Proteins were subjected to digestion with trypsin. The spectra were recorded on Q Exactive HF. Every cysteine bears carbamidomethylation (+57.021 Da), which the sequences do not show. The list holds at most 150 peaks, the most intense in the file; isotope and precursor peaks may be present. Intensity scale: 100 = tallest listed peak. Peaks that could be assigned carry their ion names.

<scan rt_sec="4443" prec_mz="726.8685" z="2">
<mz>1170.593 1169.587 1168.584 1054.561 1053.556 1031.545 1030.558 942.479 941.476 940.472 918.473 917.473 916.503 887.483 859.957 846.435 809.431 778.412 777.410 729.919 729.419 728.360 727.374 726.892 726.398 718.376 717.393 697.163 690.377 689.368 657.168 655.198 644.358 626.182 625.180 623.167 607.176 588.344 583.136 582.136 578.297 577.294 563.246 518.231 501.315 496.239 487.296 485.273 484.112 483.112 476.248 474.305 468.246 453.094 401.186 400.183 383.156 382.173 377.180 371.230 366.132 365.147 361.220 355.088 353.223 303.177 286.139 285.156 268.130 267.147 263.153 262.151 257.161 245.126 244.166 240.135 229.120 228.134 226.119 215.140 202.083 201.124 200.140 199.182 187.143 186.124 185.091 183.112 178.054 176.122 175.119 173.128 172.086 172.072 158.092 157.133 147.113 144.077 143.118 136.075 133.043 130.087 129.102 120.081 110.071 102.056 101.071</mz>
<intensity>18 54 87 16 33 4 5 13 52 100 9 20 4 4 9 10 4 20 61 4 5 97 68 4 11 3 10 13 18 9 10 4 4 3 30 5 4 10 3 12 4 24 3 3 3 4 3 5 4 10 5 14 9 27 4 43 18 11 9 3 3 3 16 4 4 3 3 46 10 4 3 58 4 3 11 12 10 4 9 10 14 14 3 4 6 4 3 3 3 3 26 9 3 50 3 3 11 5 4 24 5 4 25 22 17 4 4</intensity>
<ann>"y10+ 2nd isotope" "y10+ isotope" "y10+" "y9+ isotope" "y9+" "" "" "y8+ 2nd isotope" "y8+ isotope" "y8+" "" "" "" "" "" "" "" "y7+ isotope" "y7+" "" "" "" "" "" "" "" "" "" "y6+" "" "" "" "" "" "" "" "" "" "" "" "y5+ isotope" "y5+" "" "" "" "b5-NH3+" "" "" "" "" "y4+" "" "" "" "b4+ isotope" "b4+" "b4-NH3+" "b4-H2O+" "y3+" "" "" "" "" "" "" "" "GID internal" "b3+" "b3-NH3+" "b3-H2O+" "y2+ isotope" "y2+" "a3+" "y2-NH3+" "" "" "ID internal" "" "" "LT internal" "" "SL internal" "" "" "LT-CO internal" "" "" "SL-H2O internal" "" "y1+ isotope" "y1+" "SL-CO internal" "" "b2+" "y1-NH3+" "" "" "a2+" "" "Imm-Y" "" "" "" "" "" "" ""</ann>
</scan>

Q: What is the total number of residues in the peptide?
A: 13 residues in total.

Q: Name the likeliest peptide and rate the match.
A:
* NGIDIYSLTVDSR (0.99)

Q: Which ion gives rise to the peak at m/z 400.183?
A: m/z 400.183: b4+, the first 4 residues (NGID), charge 1+.

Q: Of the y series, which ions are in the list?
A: y1, y2, y3, y4, y5, y6, y7, y8, y9 and y10.

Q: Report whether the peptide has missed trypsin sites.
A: Missed sites: 0.

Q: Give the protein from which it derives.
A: Inter-alpha-trypsin inhibitor heavy chain H4 (ITIH4, Q14624), residues 31 to 43.